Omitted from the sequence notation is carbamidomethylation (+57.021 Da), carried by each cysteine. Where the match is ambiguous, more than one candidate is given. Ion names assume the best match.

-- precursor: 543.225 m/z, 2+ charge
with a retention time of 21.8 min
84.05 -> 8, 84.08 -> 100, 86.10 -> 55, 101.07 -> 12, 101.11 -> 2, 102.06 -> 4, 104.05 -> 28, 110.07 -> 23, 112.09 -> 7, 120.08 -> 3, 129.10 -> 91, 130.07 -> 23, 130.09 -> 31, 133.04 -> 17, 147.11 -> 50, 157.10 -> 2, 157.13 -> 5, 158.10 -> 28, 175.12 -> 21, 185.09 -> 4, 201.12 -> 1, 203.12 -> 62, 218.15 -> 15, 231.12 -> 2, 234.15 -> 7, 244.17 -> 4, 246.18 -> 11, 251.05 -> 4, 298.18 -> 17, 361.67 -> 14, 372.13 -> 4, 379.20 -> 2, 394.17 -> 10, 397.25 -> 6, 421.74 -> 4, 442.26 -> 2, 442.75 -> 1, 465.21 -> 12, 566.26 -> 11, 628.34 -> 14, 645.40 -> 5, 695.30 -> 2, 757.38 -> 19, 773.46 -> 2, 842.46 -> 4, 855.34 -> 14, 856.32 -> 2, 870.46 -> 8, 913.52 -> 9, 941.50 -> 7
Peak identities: 147.11 -> y(1)+; 234.15 -> y(2)+; 394.17 -> y(3)+; 465.21 -> y(4)+; 566.26 -> y(5)+; 695.30 -> y(6)+; 855.34 -> y(7)+; 231.12 -> b(2)+; 129.10 -> y(1)-H2O+; 130.09 -> y(1)-NH3+; 203.12 -> a(2)+; 84.05 -> Imm-E-H2O; 84.08 -> Imm-K-NH3; 101.11 -> Imm-K; 102.06 -> Imm-E; 104.05 -> Imm-M; 133.04 -> Imm-C(cam)
Matches:
1) MVCETACSK 0.99
Modifications: only the fixed ones
Elemental formula: C41H72N12O16S3
Theoretical neutral mass: 1084.4351 Da
Matched intensity: 57%

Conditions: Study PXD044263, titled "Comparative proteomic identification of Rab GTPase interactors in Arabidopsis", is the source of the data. The sample was obtained from Arabidopsis thaliana. Conditions of this sample: strain: Col-0; material: roots; treatment: naphthyl acetic acid; dose: 5 µM; time: 3 days after treatment (17 days growth); medium: 0.3x Murashige and Skoog, 1% sucrose, liquid; extract: anti-GFP co-immunoprecipitation of crosslinked microsomes. Enzymatic digestion was performed using trypsin. Spectra were acquired on Q Exactive.